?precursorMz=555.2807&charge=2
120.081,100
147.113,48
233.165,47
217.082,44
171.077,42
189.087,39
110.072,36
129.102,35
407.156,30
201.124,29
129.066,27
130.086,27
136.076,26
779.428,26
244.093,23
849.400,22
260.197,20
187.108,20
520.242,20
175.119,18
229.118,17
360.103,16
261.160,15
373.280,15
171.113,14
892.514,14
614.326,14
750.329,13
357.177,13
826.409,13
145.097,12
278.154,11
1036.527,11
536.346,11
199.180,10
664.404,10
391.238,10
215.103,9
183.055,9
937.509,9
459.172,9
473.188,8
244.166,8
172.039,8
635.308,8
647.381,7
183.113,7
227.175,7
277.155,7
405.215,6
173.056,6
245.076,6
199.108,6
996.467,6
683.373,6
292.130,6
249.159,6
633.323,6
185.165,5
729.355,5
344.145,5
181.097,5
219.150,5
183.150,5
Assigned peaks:
y1 +K 147.11
y2 +M 278.15
y3 +L 391.24
y5 +ED 635.31
y6 +D 750.33
y7 +V 849.40
y8 +F 996.47
b2 +LF 261.16
y1-H2O 129.10
y1-NH3 130.09
a2 233.17
int VDE 344.15
int DED 360.10
int VDED 459.17
int DEDL 473.19
imm. F 120.08
Call: LFVDEDLMK - very high, 99%
Mods: none | Molecular formula: C50H80N10O16S | Monoisotopic mass: 1108.5474 Da | Intensity explained: 35% | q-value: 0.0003 | Residues whose order the peaks leave open: E5-D6

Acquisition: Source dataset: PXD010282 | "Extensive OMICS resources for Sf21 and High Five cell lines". Organisms in this study: Spodoptera frugiperda and Trichoplusia ni. Conditions of this sample: strain: Sf21; material: cells; extract: tryptic peptides, high pH reversed-phase prefractionated; method: MaxQuant Andromeda peak list, HCD FTMS. Digestion was done with trypsin. Fragment m/z values are singly charged equivalents where a charge could be assigned, and as recorded otherwise.